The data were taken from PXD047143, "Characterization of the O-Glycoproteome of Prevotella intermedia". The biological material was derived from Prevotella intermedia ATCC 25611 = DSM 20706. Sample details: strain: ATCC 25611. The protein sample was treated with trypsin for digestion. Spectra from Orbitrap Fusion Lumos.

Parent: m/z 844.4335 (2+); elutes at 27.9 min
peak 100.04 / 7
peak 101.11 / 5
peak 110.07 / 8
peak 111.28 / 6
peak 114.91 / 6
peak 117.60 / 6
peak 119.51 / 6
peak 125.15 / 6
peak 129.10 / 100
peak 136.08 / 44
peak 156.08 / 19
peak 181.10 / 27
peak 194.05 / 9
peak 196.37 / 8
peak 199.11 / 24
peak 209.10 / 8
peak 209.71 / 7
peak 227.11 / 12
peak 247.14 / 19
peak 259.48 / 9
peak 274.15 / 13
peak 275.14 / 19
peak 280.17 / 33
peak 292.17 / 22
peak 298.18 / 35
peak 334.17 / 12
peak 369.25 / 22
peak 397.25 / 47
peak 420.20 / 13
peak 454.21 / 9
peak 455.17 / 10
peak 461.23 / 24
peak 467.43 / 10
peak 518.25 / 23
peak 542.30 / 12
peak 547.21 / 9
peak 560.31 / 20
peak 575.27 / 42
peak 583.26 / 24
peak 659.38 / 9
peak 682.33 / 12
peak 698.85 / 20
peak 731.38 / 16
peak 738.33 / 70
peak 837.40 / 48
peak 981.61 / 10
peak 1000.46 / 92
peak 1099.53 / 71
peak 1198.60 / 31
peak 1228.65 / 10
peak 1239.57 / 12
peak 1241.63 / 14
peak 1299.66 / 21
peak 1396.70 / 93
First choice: KYPTVVYVYGGPHAH
Posterior probability: 99%
Formula: C81H114N20O20; Calculated mass: 1686.8518 Da; Precursor error: +0.4 ppm; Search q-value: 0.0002; Order taken from the database: K1-Y2, P12-H13
Fragment annotation: a1 (101.11), H immonium (110.07), Y immonium (136.08), y1 (156.08), internal PT-18 (181.10), internal PT (199.11), y2-18 (209.10), y2 (227.11), b2-18 (274.15), b2-17 (275.14), internal PTV-18 (280.17), b2 (292.17), internal PTV (298.18), internal PTVV (397.25), y4 (461.23), y5 (518.25), internal PTVVY (560.31), y6 (575.27), internal PTVVYV (659.38), y13^2 (698.85), b13^2 (731.38), y7 (738.33), y8 (837.40), y9 (1000.46), y10 (1099.53), y11 (1198.60), y12 (1299.66), y13 (1396.70)